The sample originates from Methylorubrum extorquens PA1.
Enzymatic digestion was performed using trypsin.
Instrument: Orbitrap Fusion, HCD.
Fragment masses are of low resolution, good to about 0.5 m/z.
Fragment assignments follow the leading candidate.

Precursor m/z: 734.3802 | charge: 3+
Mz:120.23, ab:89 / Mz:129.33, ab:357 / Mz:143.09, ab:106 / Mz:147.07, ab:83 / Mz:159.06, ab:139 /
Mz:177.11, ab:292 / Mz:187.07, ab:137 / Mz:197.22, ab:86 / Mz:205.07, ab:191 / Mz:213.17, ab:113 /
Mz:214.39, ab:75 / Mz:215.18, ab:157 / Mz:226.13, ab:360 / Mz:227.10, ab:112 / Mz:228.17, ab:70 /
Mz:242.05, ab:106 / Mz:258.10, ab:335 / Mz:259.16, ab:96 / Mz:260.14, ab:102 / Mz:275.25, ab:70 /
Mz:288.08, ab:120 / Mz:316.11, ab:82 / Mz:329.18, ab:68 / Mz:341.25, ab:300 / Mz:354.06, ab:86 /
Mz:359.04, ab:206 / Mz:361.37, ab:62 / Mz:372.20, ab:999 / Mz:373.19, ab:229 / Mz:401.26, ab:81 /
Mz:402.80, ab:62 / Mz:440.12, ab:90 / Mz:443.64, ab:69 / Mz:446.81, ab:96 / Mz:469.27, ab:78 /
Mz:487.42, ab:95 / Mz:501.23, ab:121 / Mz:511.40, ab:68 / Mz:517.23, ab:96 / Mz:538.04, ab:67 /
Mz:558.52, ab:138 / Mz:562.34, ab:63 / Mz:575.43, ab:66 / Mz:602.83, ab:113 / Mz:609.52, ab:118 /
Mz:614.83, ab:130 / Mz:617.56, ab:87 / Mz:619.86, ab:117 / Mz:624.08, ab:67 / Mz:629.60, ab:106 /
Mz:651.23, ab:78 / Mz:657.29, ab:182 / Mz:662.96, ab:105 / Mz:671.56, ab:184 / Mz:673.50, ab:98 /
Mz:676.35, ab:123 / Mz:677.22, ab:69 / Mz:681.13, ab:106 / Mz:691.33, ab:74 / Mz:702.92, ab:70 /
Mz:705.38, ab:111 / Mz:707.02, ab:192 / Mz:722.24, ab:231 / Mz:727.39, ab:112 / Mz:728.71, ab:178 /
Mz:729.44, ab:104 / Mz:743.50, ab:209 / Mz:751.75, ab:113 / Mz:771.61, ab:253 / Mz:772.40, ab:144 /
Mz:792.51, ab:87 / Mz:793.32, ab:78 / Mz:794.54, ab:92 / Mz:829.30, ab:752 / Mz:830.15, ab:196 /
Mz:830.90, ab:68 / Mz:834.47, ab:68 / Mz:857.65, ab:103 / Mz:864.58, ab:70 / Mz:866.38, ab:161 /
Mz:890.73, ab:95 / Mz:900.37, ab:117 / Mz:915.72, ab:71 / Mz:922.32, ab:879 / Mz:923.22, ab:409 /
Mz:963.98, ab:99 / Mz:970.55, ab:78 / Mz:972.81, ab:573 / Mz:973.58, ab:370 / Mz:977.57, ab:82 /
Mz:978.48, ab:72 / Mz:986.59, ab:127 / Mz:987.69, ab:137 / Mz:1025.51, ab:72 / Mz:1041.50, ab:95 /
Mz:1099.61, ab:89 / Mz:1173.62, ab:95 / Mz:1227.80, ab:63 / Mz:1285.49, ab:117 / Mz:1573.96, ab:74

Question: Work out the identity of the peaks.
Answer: [(147.07, "y1 +K"), (275.25, "y2 +K"), (372.20, "y3 +P"), (487.42, "y4 +D"), (986.59, "y8"), (1227.80, "y10 +LK"), (707.02, "y12^2 +AN"), (771.61, "y13^2 +E"), (829.30, "y14^2 +D"), (922.32, "y15^2 +W"), (972.81, "y16^2 +T"), (258.10, "b3 +SGL"), (359.04, "b4 +T"), (915.72, "b16^2"), (469.27, "y4-H2O"), (517.23, "a5"), (671.56, "y11^2 or y6"), (857.65, "y7 or b15^2"), (728.71, "parent-H2O^3"), (159.06, "W immonium"), (373.19, "y3+i")]

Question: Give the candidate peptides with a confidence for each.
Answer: SGLTWDEANLKEWLADPKK [almost certain]

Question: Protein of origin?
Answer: C-type cytochrome (cycA, A0A1S1P5L5), residues 73 to 91.

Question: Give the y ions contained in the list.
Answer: y1, y2, y3, y4, y8, y10, y12, y13, y14, y15 and y16.

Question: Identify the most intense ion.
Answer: The peak at m/z 372.20 is y3: the last 3 residues (PKK), charge 1+.

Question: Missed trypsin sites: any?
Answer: Count: 2. Location: after K11 and K18.